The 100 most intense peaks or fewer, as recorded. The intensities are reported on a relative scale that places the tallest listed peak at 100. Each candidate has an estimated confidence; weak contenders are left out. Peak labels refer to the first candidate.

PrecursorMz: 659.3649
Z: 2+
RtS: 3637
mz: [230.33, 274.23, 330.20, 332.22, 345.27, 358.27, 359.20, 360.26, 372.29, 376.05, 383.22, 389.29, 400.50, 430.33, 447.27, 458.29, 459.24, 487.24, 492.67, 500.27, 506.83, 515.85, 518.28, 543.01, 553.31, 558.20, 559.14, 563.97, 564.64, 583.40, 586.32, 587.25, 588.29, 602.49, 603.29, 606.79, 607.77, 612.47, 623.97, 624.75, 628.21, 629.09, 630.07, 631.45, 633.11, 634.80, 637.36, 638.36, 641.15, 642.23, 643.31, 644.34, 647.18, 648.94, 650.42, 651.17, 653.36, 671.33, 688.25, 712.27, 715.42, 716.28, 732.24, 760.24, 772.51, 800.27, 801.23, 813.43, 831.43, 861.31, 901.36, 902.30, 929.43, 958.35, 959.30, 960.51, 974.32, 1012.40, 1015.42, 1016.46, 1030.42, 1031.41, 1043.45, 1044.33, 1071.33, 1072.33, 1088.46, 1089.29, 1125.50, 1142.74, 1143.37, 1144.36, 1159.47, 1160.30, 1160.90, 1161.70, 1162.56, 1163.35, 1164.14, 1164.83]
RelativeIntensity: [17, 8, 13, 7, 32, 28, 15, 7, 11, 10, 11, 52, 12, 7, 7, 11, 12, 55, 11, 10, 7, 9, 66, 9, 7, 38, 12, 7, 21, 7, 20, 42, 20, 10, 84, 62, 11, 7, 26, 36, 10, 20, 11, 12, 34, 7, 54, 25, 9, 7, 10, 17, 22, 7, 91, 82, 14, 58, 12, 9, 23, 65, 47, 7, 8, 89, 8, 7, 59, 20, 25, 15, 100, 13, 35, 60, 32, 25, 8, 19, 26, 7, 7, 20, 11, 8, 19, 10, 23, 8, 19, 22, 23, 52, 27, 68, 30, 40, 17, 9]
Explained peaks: {"389.29": "y3", "518.28": "y4", "647.18": "y5", "831.43": "y7", "960.51": "y8", "358.27": "b1", "487.24": "b2", "558.20": "b3", "671.33": "b4", "800.27": "b5", "929.43": "b6", "1030.42": "b7", "500.27": "y4-H2O", "813.43": "y7-H2O", "653.36": "b4-H2O", "1012.40": "b7-H2O", "1125.50": "b8-H2O", "330.20": "a1", "459.24": "a2", "772.51": "a5", "650.42": "p-H2O(2+)", "559.14": "b3+i", "801.23": "b5+i", "1031.41": "b7+i"}
Proposed peptide: [+229.1629]-QEALEETLR (0.99)
Modifications: a TMT 6/10/11-plex tag on the N-terminus; Formula: C53[13C]4H97N14[15N]O20; Mass error: +1.0 ppm; Cleavages seen: 7 of 8; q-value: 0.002; Source protein: FERM domain-containing protein 4A (Frmd4a, Q8BIE6); Location: 380-388; Measured neutral mass: 1316.715 Da

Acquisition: The origin of the sample is Mus musculus. Proteins were digested with trypsin. Fragmentation: CID. Expect fragment mass errors of up to 0.5 m/z.